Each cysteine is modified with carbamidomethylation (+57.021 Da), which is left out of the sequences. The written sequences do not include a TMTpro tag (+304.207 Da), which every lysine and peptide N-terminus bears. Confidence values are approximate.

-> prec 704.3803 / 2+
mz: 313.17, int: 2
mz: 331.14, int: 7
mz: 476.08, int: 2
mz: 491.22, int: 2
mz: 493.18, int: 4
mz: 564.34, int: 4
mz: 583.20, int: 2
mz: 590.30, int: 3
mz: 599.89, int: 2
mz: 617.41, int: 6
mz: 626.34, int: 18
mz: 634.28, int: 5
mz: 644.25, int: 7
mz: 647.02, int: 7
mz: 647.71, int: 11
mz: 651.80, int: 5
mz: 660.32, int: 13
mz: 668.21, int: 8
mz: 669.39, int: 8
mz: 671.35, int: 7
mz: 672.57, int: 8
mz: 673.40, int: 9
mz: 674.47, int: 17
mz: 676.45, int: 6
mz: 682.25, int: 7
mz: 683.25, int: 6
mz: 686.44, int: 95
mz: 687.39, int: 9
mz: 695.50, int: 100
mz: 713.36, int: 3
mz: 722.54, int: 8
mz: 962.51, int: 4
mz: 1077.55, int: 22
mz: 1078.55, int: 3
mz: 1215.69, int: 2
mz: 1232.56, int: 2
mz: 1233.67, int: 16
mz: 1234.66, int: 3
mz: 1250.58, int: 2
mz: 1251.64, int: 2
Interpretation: TSAPTAEDRR
Assignment confidence: high, 98%
Formula: C51[13C]7H99N17[15N]2O21
Calculated mass: 1406.7438 Da
Mass error: +1.6 ppm
Matched intensity: 37%
Bond coverage: 5 of 9
From protein: Butyryl-CoA dehydrogenase (KY5_2914c, A0A291Q8H4)
Taxon: Streptomyces formicae
Assignments: 313.17: y2-H2O | 331.14: y2 | 493.18: b2 | 564.34: b3 | 695.50: prec-H2O(2+) | 962.51: b7 | 1077.55: b8 | 1078.55: b8+i | 1215.69: b9-H2O | 1233.67: b9 | 1234.66: b9+i

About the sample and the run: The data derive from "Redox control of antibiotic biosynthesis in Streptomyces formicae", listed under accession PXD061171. The material is from Streptomyces formicae. Recorded for this sample: material: whole-cell biomass; medium: SFM agar; time: 5 days growth. The proteins underwent trypsin digestion. MS2 spectra: CID, acquired on Orbitrap Eclipse. Expect fragment mass errors of up to 0.5 m/z.